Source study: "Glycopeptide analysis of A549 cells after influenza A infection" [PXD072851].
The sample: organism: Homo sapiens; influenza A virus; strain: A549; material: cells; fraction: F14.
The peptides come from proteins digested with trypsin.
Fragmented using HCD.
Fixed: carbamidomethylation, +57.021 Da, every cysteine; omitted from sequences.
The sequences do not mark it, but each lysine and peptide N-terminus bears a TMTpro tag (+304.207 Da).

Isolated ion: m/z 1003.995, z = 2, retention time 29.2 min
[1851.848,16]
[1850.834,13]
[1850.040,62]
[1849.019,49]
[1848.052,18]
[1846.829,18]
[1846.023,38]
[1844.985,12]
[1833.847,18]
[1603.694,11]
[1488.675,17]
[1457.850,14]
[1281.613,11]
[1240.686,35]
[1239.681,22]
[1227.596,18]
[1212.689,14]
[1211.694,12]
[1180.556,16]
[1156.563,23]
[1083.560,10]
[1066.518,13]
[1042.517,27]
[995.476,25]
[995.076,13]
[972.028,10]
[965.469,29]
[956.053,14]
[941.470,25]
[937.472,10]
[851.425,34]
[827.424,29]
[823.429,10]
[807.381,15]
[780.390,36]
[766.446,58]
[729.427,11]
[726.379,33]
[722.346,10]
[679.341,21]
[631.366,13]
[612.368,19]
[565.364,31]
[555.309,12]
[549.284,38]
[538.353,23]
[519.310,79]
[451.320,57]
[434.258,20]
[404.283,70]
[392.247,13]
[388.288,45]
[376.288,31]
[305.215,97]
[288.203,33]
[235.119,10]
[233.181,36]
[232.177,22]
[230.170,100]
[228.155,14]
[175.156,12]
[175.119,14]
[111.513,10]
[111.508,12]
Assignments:
305.22  whole tag
376.29  a1
404.28  b1
451.32  y1
519.31  b2
679.34  b3
726.38  y3
780.39  b4
823.43  a5
827.42  y4
851.43  b5
937.47  a6
941.47  y5
965.47  b6
995.48  prec-NH3++
1042.52  y6
1066.52  b7
1156.56  y7
1180.56  b8
1227.60  y8
1281.61  b9
1488.68  y10
1603.69  y11
Best match: VDCTANTNTCN[Deamidated]K
Match probability: 99%
Alternatives: nothing close
PTMs: deamidation on N11
Calculated monoisotopic mass: 2005.9694 Da
Intensity explained: 43%
Cleavages seen: 10 of 11
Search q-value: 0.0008
Protein match: Protein disulfide-isomerase A3 (PDIA3, P30101)
Residues: 83-94
Taxon: Homo sapiens
Measured neutral mass: 2005.975 Da